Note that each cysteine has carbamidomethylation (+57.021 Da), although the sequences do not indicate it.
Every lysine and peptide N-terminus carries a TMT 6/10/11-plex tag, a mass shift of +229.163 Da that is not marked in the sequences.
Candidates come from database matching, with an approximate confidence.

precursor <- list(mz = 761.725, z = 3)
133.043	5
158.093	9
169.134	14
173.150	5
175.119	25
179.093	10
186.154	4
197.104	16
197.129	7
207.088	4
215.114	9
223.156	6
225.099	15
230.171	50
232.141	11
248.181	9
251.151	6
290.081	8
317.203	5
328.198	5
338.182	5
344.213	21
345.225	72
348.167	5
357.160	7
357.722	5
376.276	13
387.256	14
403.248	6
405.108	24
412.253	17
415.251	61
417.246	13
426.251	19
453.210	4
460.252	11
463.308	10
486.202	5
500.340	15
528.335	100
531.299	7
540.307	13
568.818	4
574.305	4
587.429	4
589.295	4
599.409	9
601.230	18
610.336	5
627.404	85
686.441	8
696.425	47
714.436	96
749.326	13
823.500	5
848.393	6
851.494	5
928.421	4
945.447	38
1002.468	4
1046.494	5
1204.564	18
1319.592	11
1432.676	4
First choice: NALVSHLDGTTPVCEDIGR
Chance of being right: 99%
Explained intensity: 91%
Measured neutral mass: 2282.153 Da
Residues whose order the peaks leave open: none
Interpreted peaks: imm. C(cam) = 133.043 | y1-NH3 = 158.093 | internal PV-CO = 169.134 | y1 = 175.119 | internal SH-CO = 197.104 | internal PV = 197.129 | internal SH-H2O = 207.088 | y2-NH3 = 215.114 | internal HL-CO = 223.156 | internal SH = 225.099 | cleaved tag = 230.171 | y2 = 232.141 | internal HL = 251.151 | internal CE = 290.081 | y3-NH3 = 328.198 | internal SHL = 338.182 | b1 = 344.213 | y3 = 345.225 | internal PVC = 357.160 | a2 = 387.256 | internal CED = 405.108 | b2 = 415.251 | b6-H2O++ = 417.246 | b6++ = 426.251 | internal SHLD = 453.210 | y4 = 460.252 | internal PVCE = 486.202 | a3 = 500.340 | b3 = 528.335 | b8-H2O++ = 531.299 | b8++ = 540.307 | b9++ = 568.818 | y5 = 589.295 | a4 = 599.409 | internal PVCED = 601.230 | b10-H2O++ = 610.336 | b4 = 627.404 | a5 = 686.441 | b5-H2O = 696.425 | b5 = 714.436 | y6 = 749.326 | a6 = 823.500 | y7 = 848.393 | b6 = 851.494 | y8-NH3 = 928.421 | y8 = 945.447 | y9 = 1046.494 | y11 = 1204.564 | y12 = 1319.592 | y13 = 1432.676

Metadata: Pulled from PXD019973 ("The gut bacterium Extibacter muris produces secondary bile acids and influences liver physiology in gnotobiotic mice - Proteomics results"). The sample is from Mus musculus. The sample: material: liver. Proteolysis: trypsin. MS instrument: Q Exactive HF.